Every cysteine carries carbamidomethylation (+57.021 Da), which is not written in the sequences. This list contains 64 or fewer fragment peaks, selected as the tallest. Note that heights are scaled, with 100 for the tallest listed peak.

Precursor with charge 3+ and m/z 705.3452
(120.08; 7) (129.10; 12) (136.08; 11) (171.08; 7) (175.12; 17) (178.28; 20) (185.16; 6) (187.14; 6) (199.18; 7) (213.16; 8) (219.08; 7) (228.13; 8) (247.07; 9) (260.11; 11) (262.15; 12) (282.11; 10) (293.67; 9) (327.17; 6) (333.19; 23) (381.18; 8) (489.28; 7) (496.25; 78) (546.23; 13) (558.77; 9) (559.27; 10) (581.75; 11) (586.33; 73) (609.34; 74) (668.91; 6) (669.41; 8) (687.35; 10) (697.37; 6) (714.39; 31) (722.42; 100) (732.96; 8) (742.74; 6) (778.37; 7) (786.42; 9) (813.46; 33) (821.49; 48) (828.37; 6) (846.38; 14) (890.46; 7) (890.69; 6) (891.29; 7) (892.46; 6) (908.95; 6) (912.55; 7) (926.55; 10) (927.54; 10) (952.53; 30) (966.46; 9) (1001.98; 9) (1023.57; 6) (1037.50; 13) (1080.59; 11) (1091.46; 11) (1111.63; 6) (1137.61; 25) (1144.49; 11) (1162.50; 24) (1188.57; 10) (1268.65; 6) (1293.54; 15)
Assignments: 175.12 = y1+ +R, 262.15 = y2+ +S, 333.19 = y3+ +A, 496.25 = y4+ +Y, 609.34 = y5+ +L, 722.42 = y6+ +L, 821.49 = y7+ +V, 952.53 = y8+ +M, 1023.57 = y9+ +A, 1080.59 = y10+ +G, 1137.61 = y11+ +G, 1268.65 = y12+ +M, 846.38 = b9+, 1091.46 = b12+ +MGG, 1162.50 = b13+ +A, 1293.54 = b14+ +M, 327.17 = b4-H2O+, 828.37 = b9-H2O+, 1144.49 = b13-H2O+, 185.16 = internal VL-CO, 213.16 = internal VL, 260.11 = internal VC, 136.08 = imm(Y)
Putative IDs:
1) GTSVCQAAAMGGAMVLLYASR (near certain)
Calculated monoisotopic mass: 2113.0119 Da
Precursor mass error: +0.9 ppm
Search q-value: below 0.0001
Observed mass: 2113.014 Da
Order taken from the database: G1-A9

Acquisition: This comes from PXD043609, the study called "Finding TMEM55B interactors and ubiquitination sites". Sample organism: Homo sapiens. Sample conditions: strain: U2OS; material: cells; genotype: overexpression of TMEM55B-GFP; extract: GFP immunoprecipitation, gel bands. The protein sample was treated with trypsin for digestion. MS instrument: Orbitrap Fusion Lumos | fragmentation: HCD.